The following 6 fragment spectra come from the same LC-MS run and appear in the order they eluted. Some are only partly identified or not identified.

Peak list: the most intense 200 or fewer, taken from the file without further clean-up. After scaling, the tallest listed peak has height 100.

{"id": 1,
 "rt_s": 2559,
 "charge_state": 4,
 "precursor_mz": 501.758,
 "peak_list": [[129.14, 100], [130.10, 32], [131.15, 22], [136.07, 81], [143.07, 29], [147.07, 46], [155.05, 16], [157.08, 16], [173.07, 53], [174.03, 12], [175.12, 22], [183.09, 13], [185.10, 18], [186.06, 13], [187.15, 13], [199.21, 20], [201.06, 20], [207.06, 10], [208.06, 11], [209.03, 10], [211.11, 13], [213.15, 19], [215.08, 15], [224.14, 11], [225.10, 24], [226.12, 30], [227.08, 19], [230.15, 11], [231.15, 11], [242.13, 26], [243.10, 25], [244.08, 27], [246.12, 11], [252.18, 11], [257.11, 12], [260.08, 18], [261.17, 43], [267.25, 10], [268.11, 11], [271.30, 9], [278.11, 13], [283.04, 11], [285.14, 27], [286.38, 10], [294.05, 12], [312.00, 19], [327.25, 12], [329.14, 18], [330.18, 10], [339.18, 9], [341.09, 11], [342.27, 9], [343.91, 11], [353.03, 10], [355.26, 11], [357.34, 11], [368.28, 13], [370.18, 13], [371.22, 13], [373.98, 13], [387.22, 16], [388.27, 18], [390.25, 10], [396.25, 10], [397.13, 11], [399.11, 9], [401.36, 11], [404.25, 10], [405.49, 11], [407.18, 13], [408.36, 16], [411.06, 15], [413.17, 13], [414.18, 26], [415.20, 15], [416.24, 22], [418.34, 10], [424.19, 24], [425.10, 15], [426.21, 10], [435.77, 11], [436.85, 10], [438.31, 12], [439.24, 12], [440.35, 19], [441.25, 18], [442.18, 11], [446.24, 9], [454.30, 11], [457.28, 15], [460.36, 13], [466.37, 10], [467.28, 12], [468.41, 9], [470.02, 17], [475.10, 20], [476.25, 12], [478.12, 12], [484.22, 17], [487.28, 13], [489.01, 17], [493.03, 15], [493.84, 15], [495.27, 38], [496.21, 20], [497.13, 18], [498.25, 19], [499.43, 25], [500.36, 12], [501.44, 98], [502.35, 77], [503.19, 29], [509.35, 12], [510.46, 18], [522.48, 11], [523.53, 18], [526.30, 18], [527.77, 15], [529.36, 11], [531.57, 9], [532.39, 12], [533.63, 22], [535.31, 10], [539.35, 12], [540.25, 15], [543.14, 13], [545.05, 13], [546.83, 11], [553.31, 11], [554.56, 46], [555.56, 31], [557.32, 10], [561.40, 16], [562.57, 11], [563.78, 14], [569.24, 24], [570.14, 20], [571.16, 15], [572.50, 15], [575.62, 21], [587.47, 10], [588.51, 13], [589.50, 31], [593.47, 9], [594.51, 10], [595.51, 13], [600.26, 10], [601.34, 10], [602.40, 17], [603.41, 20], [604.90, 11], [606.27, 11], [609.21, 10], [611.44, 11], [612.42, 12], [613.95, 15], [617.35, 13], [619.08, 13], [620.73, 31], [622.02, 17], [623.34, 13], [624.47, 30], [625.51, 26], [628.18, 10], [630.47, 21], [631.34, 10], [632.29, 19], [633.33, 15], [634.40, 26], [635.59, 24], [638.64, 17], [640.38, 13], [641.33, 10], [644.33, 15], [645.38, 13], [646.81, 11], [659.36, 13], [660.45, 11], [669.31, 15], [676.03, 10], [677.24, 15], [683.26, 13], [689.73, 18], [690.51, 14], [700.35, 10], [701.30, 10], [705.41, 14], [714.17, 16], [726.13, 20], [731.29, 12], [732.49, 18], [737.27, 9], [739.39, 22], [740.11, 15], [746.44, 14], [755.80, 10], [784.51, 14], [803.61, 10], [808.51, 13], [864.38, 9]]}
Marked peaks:
- 129.14: y1-H2O
- 136.07: imm(Y)
- 147.07: y1
- 242.13: b2
- 261.17: y2
- 424.19: y3
- 495.27: y4
- 526.30: b4
- 554.56: b9²⁺
- 624.47: y5 or y10-H2O²⁺
- 640.38: b5
- 739.39: b6
Suggested sequence: LQFHNVK[Methyl]PEC[Carbamidomethyl]LEAYNK
Est. probability: 0.60
Also possible: LQFHNVKPE[Methyl]C[Carbamidomethyl]LEAYNK 0.25
Same sequence; the site is what is uncertain.
Source protein: Protein NipSnap homolog 2 (NIPSNAP2, O75323)

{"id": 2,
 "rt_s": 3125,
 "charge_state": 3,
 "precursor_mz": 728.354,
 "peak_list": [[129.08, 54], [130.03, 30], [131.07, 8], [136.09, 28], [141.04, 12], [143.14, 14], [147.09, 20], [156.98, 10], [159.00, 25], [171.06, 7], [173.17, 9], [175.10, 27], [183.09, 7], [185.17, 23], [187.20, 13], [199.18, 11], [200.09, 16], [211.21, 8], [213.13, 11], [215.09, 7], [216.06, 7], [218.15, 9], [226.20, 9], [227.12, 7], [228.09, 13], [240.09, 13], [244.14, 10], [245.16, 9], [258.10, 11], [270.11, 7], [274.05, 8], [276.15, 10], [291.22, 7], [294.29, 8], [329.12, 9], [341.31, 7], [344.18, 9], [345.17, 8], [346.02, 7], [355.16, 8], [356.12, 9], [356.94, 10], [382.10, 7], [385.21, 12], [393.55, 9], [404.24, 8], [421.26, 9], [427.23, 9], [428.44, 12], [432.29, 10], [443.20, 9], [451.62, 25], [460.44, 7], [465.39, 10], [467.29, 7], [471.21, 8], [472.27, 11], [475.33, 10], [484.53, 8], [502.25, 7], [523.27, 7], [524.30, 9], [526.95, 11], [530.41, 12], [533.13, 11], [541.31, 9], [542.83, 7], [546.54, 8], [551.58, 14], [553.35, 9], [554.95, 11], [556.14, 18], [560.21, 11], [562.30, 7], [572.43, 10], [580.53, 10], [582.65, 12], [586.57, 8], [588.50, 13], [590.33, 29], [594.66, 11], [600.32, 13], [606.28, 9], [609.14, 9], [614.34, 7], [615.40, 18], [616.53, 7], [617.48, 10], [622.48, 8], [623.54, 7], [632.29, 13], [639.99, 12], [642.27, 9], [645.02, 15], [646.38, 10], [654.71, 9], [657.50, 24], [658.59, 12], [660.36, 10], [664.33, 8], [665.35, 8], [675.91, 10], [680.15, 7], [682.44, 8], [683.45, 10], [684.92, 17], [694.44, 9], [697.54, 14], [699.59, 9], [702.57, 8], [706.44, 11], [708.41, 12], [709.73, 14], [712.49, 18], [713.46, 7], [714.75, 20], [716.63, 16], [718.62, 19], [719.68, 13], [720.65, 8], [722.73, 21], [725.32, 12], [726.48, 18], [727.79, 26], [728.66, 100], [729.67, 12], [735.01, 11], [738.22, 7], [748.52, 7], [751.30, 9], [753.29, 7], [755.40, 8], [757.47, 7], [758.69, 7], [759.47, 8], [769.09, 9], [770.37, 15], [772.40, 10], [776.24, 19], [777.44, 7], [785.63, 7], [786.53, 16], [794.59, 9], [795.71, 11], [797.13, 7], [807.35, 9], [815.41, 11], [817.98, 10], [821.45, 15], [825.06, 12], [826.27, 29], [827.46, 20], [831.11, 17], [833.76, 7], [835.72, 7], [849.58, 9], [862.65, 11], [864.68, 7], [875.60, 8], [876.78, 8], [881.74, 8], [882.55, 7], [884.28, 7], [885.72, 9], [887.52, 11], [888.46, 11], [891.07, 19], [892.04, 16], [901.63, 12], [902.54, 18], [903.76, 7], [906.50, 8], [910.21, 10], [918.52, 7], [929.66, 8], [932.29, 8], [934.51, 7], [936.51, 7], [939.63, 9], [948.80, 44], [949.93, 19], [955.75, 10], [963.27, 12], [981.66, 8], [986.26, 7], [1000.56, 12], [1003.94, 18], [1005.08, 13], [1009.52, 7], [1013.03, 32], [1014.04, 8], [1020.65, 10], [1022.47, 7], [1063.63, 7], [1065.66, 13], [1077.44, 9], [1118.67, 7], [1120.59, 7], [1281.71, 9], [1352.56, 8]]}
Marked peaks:
- 129.08: y1-H2O
- 136.09: imm(Y)
- 147.09: y1
- 159.00: b2
- 276.15: y2
- 404.24: y3
- 475.33: y4
- 590.33: y5
- 712.49: y12²⁺
- 718.62: y6
- 722.73: parent-H2O³⁺
- 826.27: y14²⁺
- 891.07: y15²⁺
- 902.54: y8
- 948.80: y16²⁺
- 1013.03: y17²⁺
- 1063.63: y18²⁺
- 1065.66: b9
- 1118.67: y10
- 1281.71: y11 or b11
- 1352.56: b12
Suggested sequence: GTEDELDK[Methyl]YSEALKDAQEK
Est. probability: 0.70
Also possible: GTEDELDKYSE[Methyl]ALKDAQEK 0.10; GTEDELD[Methyl]KYSEALKDAQEK 0.05
Same sequence; the site is what is uncertain.

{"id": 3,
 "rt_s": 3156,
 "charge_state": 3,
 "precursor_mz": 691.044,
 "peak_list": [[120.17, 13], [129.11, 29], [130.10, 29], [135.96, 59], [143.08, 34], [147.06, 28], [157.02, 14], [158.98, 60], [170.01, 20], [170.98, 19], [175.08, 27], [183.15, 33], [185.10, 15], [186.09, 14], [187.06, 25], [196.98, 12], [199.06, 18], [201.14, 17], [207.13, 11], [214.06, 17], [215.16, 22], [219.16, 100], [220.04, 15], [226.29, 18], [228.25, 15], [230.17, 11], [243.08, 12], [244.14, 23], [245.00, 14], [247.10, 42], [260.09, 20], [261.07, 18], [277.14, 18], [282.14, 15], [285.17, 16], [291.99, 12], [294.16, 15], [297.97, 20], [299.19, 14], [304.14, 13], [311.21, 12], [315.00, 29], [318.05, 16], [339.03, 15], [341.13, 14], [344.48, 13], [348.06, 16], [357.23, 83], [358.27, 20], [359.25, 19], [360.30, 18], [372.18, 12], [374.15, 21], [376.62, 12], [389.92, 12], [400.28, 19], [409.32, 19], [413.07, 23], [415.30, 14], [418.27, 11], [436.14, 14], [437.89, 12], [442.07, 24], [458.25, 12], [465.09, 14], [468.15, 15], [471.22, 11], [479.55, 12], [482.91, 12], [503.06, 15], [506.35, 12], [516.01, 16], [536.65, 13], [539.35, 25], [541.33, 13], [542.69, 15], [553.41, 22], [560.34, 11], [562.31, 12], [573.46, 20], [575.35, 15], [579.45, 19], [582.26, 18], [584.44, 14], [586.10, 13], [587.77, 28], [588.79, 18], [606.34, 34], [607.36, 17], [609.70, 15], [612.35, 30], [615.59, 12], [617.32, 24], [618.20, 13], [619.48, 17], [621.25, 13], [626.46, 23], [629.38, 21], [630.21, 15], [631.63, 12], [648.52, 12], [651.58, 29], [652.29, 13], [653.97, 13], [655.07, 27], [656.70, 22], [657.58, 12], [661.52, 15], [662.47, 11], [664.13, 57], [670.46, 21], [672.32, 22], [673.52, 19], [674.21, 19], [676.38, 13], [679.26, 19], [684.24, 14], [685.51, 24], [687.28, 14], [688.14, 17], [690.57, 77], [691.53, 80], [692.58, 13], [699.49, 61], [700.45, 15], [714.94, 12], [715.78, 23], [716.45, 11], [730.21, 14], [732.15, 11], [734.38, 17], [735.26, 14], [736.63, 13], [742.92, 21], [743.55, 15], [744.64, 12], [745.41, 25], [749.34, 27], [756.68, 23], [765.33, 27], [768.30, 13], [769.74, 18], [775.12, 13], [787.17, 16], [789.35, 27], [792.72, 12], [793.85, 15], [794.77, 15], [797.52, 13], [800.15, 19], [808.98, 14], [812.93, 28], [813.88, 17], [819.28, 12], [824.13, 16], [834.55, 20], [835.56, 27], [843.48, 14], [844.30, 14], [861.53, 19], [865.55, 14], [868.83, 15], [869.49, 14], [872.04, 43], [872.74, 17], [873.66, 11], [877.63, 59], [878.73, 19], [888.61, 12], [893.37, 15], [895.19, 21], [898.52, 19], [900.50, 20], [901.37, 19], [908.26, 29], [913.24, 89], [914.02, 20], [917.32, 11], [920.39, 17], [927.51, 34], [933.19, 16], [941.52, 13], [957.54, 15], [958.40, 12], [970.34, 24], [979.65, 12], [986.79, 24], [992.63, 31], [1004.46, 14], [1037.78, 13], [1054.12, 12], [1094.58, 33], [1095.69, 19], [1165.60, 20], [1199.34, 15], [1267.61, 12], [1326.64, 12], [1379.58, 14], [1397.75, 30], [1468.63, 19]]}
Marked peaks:
- 120.17: imm(F)
- 147.06: y1
- 219.16: a2
- 247.10: b2
- 260.09: y2
- 318.05: b3
- 357.23: y3
- 358.27: y3 13C
- 612.35: b12-H2O²⁺
- 664.13: y13²⁺
- 674.21: b6
- 699.49: y14²⁺
- 745.41: b7
- 812.93: y16²⁺
- 877.63: y17²⁺
- 913.24: y18²⁺
- 927.51: y9
- 986.79: y19²⁺
- 1326.64: y13
- 1397.75: y14
Suggested sequence: VFAENLAGLSK[Methyl]PSPSSDPIK
Est. probability: 0.85
Also possible: n/a
Elemental formula: C93H151N23O30; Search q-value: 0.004; Source protein: Titin (TTN, Q8WZ42); Order not shown by the fragments: N5-L6, G8-K11, P12-D17

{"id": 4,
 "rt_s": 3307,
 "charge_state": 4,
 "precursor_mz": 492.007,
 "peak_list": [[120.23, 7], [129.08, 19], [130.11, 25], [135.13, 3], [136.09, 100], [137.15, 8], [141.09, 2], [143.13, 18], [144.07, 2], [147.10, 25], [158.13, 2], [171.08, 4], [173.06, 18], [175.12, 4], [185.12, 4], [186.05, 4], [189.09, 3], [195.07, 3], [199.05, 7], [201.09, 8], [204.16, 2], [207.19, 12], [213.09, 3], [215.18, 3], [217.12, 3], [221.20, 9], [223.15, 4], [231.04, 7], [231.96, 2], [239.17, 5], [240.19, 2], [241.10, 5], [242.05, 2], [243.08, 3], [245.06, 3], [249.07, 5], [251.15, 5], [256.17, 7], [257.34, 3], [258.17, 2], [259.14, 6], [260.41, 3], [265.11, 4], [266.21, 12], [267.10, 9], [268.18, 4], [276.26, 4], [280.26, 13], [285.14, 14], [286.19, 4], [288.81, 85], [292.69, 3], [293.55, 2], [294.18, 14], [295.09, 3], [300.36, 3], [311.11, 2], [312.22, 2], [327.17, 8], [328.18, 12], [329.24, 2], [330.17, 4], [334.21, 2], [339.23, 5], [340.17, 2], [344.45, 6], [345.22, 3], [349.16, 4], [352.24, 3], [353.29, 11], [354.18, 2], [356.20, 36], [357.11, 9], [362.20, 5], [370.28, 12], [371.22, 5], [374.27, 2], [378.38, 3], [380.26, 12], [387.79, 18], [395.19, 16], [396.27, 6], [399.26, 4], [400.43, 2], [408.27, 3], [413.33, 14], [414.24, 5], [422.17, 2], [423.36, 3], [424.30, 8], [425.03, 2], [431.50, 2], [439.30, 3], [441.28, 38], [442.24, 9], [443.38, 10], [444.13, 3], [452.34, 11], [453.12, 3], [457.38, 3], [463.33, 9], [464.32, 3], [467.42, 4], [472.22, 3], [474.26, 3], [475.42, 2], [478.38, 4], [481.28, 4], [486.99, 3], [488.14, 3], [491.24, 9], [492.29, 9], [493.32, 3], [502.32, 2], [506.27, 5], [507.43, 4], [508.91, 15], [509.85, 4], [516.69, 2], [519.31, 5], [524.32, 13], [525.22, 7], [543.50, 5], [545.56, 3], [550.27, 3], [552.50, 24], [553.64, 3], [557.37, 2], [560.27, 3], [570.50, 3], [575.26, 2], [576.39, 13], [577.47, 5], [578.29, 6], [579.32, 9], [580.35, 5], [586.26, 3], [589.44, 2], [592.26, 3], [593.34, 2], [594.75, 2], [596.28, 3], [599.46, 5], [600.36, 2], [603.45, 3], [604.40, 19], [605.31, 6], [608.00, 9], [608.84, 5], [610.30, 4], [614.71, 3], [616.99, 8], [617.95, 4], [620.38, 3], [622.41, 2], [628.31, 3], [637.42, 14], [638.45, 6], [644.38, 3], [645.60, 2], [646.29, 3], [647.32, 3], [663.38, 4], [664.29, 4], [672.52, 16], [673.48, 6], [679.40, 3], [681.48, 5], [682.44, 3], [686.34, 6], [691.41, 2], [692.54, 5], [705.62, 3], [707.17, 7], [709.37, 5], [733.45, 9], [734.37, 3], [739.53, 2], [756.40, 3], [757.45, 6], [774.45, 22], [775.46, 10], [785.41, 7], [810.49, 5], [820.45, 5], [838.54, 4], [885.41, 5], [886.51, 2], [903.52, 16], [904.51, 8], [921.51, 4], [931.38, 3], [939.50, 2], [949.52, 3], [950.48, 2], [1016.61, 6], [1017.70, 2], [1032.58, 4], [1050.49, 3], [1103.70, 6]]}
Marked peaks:
- 129.08: y1-H2O or b2²⁺
- 130.11: y1-NH3
- 136.09: imm(Y)
- 147.10: y1
- 221.20: b4²⁺
- 294.18: y2
- 353.29: b3-NH3
- 354.18: b3-NH3 13C
- 370.28: b3
- 387.79: y6²⁺
- 395.19: y3
- 396.27: y3 13C
- 413.33: a4
- 424.30: b4-NH3
- 441.28: b4
- 442.24: b4 13C
- 452.34: y7²⁺
- 508.91: y8²⁺
- 524.32: y4
- 552.50: y9²⁺
- 576.39: a5
- 604.40: b5
- 605.31: b5 13C
- 608.00: y10-H2O²⁺
- 616.99: y10²⁺
- 637.42: y5
- 638.45: y5 13C
- 672.52: y11-H2O²⁺
- 733.45: b6
- 734.37: b6 13C
- 774.45: y6
- 775.46: y6 13C
- 903.52: y7
- 904.51: y7 13C
- 949.52: b8
- 950.48: b8 13C
- 1016.61: y8
- 1017.70: y8 13C
- 1103.70: y9
Suggested sequence: LK[Methyl]NAYEESLEHLETFK
Est. probability: 0.85
Also possible: n/a
Elemental formula: C89H137N21O29; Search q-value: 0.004; Order not shown by the fragments: L1-N3

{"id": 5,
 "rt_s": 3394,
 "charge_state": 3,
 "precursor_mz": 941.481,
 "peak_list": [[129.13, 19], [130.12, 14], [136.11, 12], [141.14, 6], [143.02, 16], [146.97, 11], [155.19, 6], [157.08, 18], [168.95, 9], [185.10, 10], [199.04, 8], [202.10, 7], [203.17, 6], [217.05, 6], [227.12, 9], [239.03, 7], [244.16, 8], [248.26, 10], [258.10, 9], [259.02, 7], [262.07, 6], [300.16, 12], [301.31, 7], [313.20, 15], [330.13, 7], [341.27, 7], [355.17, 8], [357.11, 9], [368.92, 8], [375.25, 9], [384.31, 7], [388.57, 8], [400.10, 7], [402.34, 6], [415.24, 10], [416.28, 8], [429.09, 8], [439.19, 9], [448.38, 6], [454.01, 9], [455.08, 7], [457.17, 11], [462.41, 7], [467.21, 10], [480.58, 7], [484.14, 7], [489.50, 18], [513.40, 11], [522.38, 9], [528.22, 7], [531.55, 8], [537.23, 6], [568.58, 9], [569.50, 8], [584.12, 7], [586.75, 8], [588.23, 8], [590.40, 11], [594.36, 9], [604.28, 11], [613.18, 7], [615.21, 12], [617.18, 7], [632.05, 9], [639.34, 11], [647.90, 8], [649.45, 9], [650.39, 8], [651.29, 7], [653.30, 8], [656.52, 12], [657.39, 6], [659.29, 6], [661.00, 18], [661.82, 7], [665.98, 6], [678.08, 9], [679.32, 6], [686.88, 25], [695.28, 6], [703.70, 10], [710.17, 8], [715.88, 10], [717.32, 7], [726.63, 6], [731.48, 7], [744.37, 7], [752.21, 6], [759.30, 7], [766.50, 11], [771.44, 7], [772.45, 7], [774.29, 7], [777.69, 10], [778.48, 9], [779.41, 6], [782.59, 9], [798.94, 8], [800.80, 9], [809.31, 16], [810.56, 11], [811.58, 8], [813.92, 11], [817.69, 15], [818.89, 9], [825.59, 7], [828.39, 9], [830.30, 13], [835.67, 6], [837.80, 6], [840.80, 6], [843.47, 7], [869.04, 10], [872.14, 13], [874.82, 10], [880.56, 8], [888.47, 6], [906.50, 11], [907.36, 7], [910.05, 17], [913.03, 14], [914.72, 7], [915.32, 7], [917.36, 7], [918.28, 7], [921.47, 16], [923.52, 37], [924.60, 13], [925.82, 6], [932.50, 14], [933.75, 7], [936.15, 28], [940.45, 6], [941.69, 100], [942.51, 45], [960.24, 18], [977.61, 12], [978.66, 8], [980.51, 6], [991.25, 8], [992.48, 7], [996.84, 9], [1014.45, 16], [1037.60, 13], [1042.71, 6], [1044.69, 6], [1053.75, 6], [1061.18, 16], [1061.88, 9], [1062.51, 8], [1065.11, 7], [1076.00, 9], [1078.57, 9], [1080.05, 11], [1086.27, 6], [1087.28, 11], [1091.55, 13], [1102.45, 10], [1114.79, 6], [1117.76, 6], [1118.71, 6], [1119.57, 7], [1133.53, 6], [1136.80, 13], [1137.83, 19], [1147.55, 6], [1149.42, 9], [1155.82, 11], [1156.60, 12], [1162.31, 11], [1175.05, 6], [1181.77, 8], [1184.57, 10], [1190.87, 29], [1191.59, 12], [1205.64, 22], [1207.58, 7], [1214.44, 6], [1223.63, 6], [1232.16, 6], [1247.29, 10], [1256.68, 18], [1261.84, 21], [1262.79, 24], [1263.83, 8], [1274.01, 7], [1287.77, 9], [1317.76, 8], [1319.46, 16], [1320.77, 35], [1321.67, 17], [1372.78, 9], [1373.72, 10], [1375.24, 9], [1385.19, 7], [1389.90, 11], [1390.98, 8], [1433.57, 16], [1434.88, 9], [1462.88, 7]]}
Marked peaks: none
Suggested sequence: no peptide assigned

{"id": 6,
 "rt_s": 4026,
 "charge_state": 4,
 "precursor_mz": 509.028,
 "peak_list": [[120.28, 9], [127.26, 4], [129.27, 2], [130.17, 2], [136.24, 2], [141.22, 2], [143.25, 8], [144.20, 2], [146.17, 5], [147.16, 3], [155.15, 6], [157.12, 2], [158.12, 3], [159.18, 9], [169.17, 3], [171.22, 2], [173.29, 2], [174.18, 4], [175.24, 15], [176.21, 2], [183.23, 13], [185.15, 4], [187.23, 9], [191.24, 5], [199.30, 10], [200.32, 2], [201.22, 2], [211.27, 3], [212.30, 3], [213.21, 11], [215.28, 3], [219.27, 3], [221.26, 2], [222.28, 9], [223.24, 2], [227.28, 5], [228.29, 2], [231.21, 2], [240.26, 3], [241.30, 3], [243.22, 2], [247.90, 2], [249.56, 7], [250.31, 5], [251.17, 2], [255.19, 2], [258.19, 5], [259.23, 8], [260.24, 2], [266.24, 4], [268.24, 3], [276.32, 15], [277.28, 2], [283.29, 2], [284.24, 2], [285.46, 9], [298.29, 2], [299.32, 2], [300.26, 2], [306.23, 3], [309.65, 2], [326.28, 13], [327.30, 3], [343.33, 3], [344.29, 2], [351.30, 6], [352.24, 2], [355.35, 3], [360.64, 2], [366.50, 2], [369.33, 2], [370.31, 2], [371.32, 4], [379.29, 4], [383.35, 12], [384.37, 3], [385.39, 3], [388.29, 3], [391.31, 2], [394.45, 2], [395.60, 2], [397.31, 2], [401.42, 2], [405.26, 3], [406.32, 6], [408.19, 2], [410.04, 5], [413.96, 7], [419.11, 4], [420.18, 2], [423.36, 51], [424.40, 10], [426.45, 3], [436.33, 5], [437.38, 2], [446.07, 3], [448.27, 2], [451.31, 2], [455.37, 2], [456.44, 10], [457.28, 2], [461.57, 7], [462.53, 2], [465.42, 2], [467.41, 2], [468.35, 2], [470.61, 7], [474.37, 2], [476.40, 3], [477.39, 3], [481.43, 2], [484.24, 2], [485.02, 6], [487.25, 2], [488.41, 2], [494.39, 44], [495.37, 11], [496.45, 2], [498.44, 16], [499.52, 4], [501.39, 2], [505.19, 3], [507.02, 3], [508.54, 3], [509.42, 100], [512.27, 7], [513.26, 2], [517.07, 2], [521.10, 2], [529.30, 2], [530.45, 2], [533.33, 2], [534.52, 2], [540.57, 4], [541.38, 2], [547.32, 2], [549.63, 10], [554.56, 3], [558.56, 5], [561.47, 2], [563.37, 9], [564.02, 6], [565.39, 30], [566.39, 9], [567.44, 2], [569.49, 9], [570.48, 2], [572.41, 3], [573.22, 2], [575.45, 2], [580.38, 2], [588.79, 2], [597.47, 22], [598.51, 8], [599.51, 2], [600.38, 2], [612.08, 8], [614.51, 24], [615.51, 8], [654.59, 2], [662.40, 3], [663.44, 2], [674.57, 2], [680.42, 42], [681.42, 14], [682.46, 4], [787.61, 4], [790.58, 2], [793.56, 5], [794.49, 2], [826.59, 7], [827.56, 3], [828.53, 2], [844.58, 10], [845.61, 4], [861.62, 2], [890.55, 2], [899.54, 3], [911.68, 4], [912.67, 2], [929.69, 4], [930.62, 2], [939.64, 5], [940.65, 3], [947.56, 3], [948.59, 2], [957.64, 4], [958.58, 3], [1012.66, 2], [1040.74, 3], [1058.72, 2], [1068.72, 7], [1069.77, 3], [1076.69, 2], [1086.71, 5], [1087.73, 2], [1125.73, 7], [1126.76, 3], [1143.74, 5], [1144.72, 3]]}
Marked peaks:
- 120.28: imm(F)
- 175.24: y1
- 199.30: a2
- 227.28: b2
- 259.23: y2-NH3
- 276.32: y2
- 383.35: b3
- 384.37: b3 13C
- 406.32: y3-NH3
- 423.36: y3
- 424.40: y3 13C
- 494.39: y4
- 495.37: y4 13C
- 498.44: b4
- 499.52: b4 13C
- 563.37: b10-H2O²⁺
- 565.39: y5
- 566.39: y5 13C
- 569.49: a5
- 597.47: b5
- 598.51: b5 13C
- 612.08: b11-H2O²⁺
- 680.42: y6
- 681.42: y6 13C
- 787.61: b6
- 793.56: y7
- 794.49: y7 13C
- 844.58: b7
- 845.61: b7 13C
- 890.55: y8
- 929.69: a8
- 939.64: b8-H2O
- 947.56: y9
- 948.59: y9 13C
- 957.64: b8
- 958.58: b8 13C
- 1068.72: b9-H2O
- 1069.77: b9-H2O 13C
- 1076.69: y10
- 1086.71: b9
- 1087.73: b9 13C
- 1125.73: b10-H2O
- 1126.76: b10-H2O 13C
- 1143.74: b10
- 1144.72: b10 13C
Suggested sequence: LIRDVW[Trp->Kynurenin]GIEGPIDAAFTR
Est. probability: 0.90
Also possible: n/a
Elemental formula: C92H145N25O27; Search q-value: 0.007; Source protein: Vitronectin (VTN, P04004); Order not shown by the fragments: none

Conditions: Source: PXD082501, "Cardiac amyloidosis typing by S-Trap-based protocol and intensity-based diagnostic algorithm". The sample comes from Homo sapiens. Sample conditions: material: endomyocardial biopsy, amyloid-rich microdissected area; clinical group: cardiac amyloidosis; extract: S-Trap tryptic digest. Enzymatic digestion was performed using trypsin. How were the spectra acquired? On Orbitrap Fusion, using HCD. Fragment m/z values are accurate only to about 0.5.